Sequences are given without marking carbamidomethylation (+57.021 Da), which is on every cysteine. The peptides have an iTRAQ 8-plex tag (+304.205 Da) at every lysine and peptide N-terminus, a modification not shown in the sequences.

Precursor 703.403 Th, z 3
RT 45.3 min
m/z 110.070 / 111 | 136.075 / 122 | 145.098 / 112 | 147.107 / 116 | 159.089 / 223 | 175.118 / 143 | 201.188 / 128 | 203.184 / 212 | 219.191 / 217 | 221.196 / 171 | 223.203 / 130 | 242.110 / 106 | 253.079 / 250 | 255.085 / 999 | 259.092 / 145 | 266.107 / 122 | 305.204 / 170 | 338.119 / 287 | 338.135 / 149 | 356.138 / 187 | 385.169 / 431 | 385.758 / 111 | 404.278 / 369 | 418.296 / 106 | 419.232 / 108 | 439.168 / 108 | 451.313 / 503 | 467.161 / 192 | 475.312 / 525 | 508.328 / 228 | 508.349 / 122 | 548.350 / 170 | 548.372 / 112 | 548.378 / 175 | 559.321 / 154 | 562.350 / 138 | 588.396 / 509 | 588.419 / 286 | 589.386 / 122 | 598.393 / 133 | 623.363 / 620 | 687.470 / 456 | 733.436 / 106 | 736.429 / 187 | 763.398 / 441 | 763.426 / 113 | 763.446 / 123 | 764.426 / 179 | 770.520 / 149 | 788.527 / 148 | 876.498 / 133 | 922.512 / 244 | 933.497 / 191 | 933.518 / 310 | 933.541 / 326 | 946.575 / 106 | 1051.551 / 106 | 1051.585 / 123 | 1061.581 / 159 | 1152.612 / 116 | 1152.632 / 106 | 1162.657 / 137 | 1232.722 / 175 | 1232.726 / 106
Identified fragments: b2 = 475.312, b3 = 588.396, b4 = 687.470, y7 = 763.398, b1 = 404.278, y9 = 933.518, b10 = 1232.722, y10 = 1061.581, y5 = 559.321, b5-H2O = 770.520, b5 = 788.527, y1 = 175.118, y8 = 876.498, b7 = 946.575
Peptide: VAIVTASTQGIGFAIAER, 99%
PTMs: only the fixed ones
Chemical formula: C87[13C]7H158N25[15N]O28
Intensity explained: 28%
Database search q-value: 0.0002
Source protein: Tropinone reductase-like 3 (Ahy_B01g056088, A0A445AY07)
Organism: Arachis hypogaea
Stretches of unproven order: A6-S7, G12-F13, A14-E17

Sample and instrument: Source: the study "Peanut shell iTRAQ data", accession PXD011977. The origin of the sample is Arachis hypogaea. Sample details: run type: fraction series; material: shell; extract: high-pH reversed-phase peptide fraction; itraq channels: mixed treatment conditions. Proteolytic enzyme: trypsin. Acquisition was done on TripleTOF 5600.